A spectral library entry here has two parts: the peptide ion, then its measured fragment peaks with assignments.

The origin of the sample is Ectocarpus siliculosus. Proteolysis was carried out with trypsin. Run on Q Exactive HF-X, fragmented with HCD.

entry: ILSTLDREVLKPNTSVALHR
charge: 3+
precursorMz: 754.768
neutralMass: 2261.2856
mz: [157.134, 175.119, 185.129, 199.181, 201.123, 212.103, 214.974, 216.098, 227.176, 229.116, 312.179, 436.734, 462.269, 488.771, 489.267, 496.300, 497.775, 561.823, 563.318, 582.820, 595.367, 640.334, 650.367, 662.404, 665.301, 682.400, 717.407, 737.378, 745.386, 748.779, 749.102, 750.614, 751.411, 763.404, 783.449, 791.427, 810.476, 849.422, 864.491, 879.388, 897.489, 914.494, 918.424, 928.517, 932.428, 946.443, 965.464, 979.520, 994.542, 1010.055, 1018.566, 1022.492, 1027.580, 1042.591, 1075.106, 1109.528, 1112.677, 1122.640, 1140.662, 1157.684, 1224.548, 1268.759, 1279.672, 1323.622]
height: [9.6, 28.3, 25.6, 37.6, 13.0, 13.1, 7.6, 5.9, 17.6, 6.7, 5.7, 7.1, 6.4, 9.4, 9.7, 14.0, 53.1, 15.0, 11.4, 6.0, 9.7, 8.1, 5.9, 6.4, 11.2, 21.5, 5.6, 6.0, 27.6, 10.0, 26.8, 6.3, 9.6, 7.7, 20.6, 11.0, 6.4, 6.1, 9.3, 6.4, 20.0, 6.0, 5.8, 6.8, 10.1, 5.7, 9.2, 22.9, 100.0, 9.9, 43.2, 14.9, 21.2, 21.1, 12.4, 15.8, 7.2, 7.3, 43.9, 7.8, 25.3, 51.2, 5.9, 9.5]
label: ["internal AL-CO", "y1", "internal AL", "a2", "internal LS", "internal PN", null, "internal NT", "b2", "internal LD", "y2", null, null, "y9-H2O++", "y9-NH3++", "y4", "y9++", "y10++", null, null, "y5", null, "y17+++", null, null, "y6", null, null, null, null, null, null, null, null, "y7", null, "y14++", null, null, null, "y8", null, null, "b8", null, null, null, null, "y9", "y18-NH3++", "y18++", null, "b9", null, "y19++", null, null, "y10", "b10", null, null, "b11", null, null]
ID confidence: firm

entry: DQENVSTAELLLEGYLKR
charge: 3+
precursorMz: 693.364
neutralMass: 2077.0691
mz: [147.113, 152.057, 173.092, 173.128, 175.119, 181.061, 185.165, 186.123, 187.145, 197.129, 199.181, 201.088, 201.123, 202.108, 209.056, 214.119, 215.140, 215.202, 216.099, 226.082, 227.066, 229.118, 241.082, 243.134, 244.092, 303.214, 314.170, 325.151, 355.125, 356.110, 373.134, 389.166, 416.298, 487.178, 502.251, 549.280, 565.281, 586.247, 612.748, 636.384, 703.406, 746.923, 765.425, 796.460, 809.415, 818.405, 853.479, 854.464, 867.933, 878.508, 880.497, 909.494, 917.999, 933.447, 975.456, 991.595, 993.567, 1004.470, 1104.678, 1233.721, 1304.768, 1305.738, 1405.787, 1492.831]
height: [17.7, 12.5, 9.2, 36.9, 37.7, 8.7, 12.8, 14.4, 12.2, 10.3, 12.0, 12.0, 30.7, 11.0, 12.1, 11.1, 15.6, 20.4, 14.0, 23.4, 39.0, 13.1, 8.3, 10.1, 100.0, 13.4, 8.7, 8.8, 9.7, 12.8, 17.3, 16.0, 10.0, 9.9, 16.3, 8.4, 12.7, 17.4, 8.3, 57.7, 17.6, 75.9, 65.4, 14.8, 12.1, 11.4, 21.9, 8.6, 11.0, 84.6, 14.7, 13.9, 24.9, 11.5, 8.8, 60.2, 11.3, 10.6, 32.1, 27.7, 17.7, 12.2, 13.0, 17.5]
label: [null, null, "internal TA", null, "y1", null, null, "internal NV-CO", null, null, null, "internal AE", null, null, null, "internal NV", "internal EL-CO", null, "a2", "b2-H2O", "b2-NH3", null, null, "internal EL", "b2", "y2", "internal AEL", null, "b3-H2O", "b3-NH3", "b3", "internal STAE", "y3", "b4", null, null, null, "b5", null, "y5", "y12++", "y13++", "y6", "y14++", null, null, "y15++", null, null, "y7", null, "y16-NH3++", "y16++", null, null, "y8", null, null, "y9", "y10", "y11", null, null, "y13"]
ID confidence: firm

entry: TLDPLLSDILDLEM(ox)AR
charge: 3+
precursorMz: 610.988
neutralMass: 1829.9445
mz: [129.102, 130.065, 136.076, 143.094, 143.119, 147.113, 157.133, 159.092, 167.055, 175.119, 183.149, 185.129, 185.166, 187.144, 199.181, 201.124, 202.108, 211.145, 213.087, 215.138, 221.085, 227.176, 229.119, 239.095, 284.683, 285.010, 286.009, 299.061, 302.258, 324.228, 326.172, 329.194, 330.167, 355.070, 356.070, 357.068, 393.191, 415.039, 416.037, 419.996, 458.234, 485.283, 522.231, 526.283, 540.303, 571.322, 635.315, 641.312, 653.392, 669.320, 671.342, 672.363, 686.344, 732.326, 750.344, 752.342, 759.390, 760.404, 799.431, 805.512, 855.446, 863.430, 968.522, 1179.572]
height: [13.2, 11.0, 27.5, 6.9, 8.5, 8.8, 8.2, 14.1, 6.0, 15.8, 14.2, 9.8, 10.7, 57.2, 12.0, 19.1, 14.8, 21.0, 7.1, 25.4, 13.8, 8.5, 15.4, 23.4, 6.5, 11.1, 6.2, 17.8, 10.1, 10.1, 16.1, 8.2, 13.2, 79.4, 100.0, 15.9, 13.9, 9.2, 7.8, 6.8, 18.9, 6.2, 29.9, 25.9, 14.3, 18.5, 28.1, 10.2, 17.0, 7.5, 6.1, 7.2, 45.8, 6.2, 60.6, 6.4, 11.2, 7.4, 22.2, 6.6, 19.2, 25.1, 7.6, 6.6]
label: [null, null, null, null, null, null, null, null, null, "y1", null, null, null, "a2", null, null, null, null, null, "b2", null, null, null, null, null, null, null, null, null, "internal PLL", "internal LDP", "y3-CH4SO", "b3", null, null, null, "y3", null, null, null, "y4-CH4SO", null, "y4", "internal PLLSD", "b5", "y5-CH4SO", "y5", null, "b6", null, null, null, "y6-CH4SO", "y6-H2O", "y6", null, null, null, "y7-CH4SO", null, "b8", "y7", "b9", null]
ID confidence: firm

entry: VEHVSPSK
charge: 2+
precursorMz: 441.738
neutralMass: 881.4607
mz: [70.066, 72.082, 74.061, 84.045, 84.081, 86.097, 87.056, 102.056, 110.072, 112.087, 115.087, 129.103, 130.087, 131.082, 136.076, 147.113, 159.077, 169.097, 169.133, 173.093, 175.120, 185.092, 185.165, 197.129, 199.108, 201.123, 213.160, 215.625, 229.118, 230.150, 232.141, 234.144, 237.134, 244.165, 246.181, 249.099, 267.112, 286.104, 289.145, 289.646, 296.197, 322.155, 324.166, 327.682, 331.199, 343.234, 366.177, 377.738, 383.198, 392.204, 418.235, 424.224, 433.278, 433.771, 482.186, 517.301, 533.213, 552.275, 577.285, 578.281, 597.210, 654.356, 662.259, 726.252]
height: [34.2, 41.6, 15.3, 11.1, 33.3, 27.1, 7.5, 18.5, 40.3, 9.5, 7.1, 62.8, 19.1, 100.0, 9.1, 47.6, 51.0, 5.3, 9.2, 11.0, 29.1, 6.0, 6.5, 21.7, 5.4, 32.8, 9.7, 11.4, 10.9, 29.4, 7.2, 8.1, 9.0, 8.4, 7.9, 7.0, 9.5, 9.4, 7.6, 13.8, 9.2, 7.1, 6.5, 62.1, 15.6, 26.0, 24.3, 32.1, 13.9, 10.8, 22.1, 5.4, 15.2, 7.1, 6.8, 12.0, 9.1, 6.0, 5.3, 18.6, 11.7, 10.6, 15.3, 9.4]
label: ["imm P", "imm V", null, "imm E-H2O", "imm K-NH3", null, null, "imm E", "imm H", null, null, "y1-H2O", "y1-NH3", null, null, "y1", null, null, null, null, null, null, null, null, null, "a2", null, null, "b2", null, null, "y2", null, null, null, null, null, null, null, null, null, null, "internal HVS", "y6++", "y3", null, "b3", null, "y7-H2O++", "y7++", "y4", null, null, null, null, "y5", null, "b5", null, null, null, "y6", null, null]
ID confidence: firm